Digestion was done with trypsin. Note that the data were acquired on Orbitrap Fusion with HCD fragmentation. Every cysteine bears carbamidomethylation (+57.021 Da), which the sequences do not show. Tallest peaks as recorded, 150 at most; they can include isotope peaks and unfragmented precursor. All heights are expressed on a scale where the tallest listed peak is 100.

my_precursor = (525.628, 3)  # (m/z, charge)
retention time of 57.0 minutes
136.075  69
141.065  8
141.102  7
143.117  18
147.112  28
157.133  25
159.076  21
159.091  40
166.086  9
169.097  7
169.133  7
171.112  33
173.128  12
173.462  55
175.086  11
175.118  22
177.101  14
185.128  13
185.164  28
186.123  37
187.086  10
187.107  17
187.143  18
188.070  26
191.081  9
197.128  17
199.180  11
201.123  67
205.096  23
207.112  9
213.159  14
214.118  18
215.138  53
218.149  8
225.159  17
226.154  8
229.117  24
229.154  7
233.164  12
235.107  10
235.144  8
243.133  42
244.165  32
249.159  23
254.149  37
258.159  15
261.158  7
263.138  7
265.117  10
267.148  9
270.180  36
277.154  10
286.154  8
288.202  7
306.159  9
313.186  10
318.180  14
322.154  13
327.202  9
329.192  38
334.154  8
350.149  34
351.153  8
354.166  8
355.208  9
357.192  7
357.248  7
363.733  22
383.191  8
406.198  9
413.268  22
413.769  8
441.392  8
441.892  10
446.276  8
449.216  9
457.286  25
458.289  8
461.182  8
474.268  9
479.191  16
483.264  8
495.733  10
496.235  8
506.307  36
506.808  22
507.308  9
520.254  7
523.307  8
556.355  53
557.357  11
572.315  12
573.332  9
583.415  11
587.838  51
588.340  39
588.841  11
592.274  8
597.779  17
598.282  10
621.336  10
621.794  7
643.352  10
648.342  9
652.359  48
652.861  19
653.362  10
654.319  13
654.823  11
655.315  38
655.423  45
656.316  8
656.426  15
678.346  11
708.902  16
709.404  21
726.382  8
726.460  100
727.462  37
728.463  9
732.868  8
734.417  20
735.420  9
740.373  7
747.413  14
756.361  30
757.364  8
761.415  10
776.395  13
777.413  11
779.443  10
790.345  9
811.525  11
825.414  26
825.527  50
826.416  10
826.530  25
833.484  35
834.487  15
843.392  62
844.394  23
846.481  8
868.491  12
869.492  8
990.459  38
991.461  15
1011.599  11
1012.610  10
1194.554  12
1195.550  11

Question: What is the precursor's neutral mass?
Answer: Result 1573.862 Da; calc: (m/z − 1.00728) × 3.

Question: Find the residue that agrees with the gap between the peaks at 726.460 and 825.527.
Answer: The interval measures 99.067 and matches valine (V), residue mass 99.068.

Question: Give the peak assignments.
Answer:
ion	m/z
y1+ +R	175.12
y3+ +PG	329.19
y4+ +K	457.29
y5+ +V	556.36
y6+ +V	655.42
y7+ +A	726.46
y7++	363.73
y8+ +V	825.53
y8++	413.27
y9+ +W	1011.60
y9++	506.31
y10++ +Y	587.84
y11++ +E	652.36
y12++ +L	708.90
b2+ +GT	159.08
y11-H2O++	643.35
b2-H2O+	141.07
b3-H2O+	254.15
b4-H2O+	383.19
a3+	244.17
int(WVA)	357.19
int(LEY)	406.20
int(YWV)	449.22
int(EYW-H2O)	461.18
int(EYW)	479.19
int(YWVA)	520.25
int(LEYW)	592.27
Y immonium	136.08
W immonium	159.09
y8++ 13C	413.77
y4+ 13C	458.29
y9++ 13C	506.81
y9++ 13C2	507.31
y5+ 13C	557.36
y10++ 13C	588.34
y10++ 13C2	588.84
y11++ 13C	652.86
y11++ 13C2	653.36
y6+ 13C	656.43
y12++ 13C	709.40
y7+ 13C	727.46
y7+ 13C2	728.46
y8+ 13C	826.53
y9+ 13C	1012.61

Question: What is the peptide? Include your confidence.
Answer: GTLEYWVAVVKPGR (99%)
Probably co-isolated: LGVLGFFSTGDQHAK (3+), giving y1+ 147.11, b2+ 171.11, y2+ 218.15, b3+ 270.18, y3+ 355.21, y4+ 483.26, y6+ 655.32, b7+ 734.42, y7+ 756.36, y8+ 843.39, y9+ 990.46, y11+ 1194.55